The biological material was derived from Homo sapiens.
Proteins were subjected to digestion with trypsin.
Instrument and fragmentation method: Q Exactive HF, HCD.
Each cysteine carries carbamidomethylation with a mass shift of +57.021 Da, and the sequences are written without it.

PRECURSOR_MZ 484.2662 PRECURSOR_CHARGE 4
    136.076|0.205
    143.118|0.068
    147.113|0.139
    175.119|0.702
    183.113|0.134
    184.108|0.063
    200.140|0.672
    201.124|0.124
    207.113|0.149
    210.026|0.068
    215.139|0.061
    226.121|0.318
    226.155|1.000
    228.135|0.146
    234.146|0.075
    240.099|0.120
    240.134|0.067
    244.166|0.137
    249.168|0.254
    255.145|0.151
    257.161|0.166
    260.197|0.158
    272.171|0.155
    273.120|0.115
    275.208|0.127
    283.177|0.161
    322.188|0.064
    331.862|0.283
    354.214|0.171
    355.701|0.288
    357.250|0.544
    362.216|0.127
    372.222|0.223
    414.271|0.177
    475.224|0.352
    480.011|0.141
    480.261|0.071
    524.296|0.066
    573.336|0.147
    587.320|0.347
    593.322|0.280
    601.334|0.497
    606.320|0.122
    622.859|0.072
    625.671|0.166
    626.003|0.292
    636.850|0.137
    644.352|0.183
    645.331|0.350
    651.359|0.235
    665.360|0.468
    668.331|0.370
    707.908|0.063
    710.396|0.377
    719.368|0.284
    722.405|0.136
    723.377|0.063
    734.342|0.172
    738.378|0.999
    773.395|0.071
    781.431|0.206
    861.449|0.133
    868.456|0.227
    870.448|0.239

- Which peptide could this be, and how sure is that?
  1. RAIRPENRAPGAGLGQDR (confidence 99%)

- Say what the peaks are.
  175.119 -> y1, 226.121 -> internal APG, 228.135 -> internal GLG, 249.168 -> b4²⁺, 273.120 -> y2-NH3, 331.862 -> b8³⁺, 362.216 -> b6²⁺, 475.224 -> y4, 480.011 -> prec-NH3⁴⁺, 480.261 -> prec-NH3⁴⁺+i, 524.296 -> b9-NH3²⁺, 587.320 -> b17³⁺, 593.322 -> y17³⁺, 601.334 -> b11-NH3²⁺, 606.320 -> y12²⁺, 636.850 -> b12-NH3²⁺, 645.331 -> y6, 665.360 -> b13-NH3²⁺, 719.368 -> y14²⁺, 773.395 -> y8, 870.448 -> y9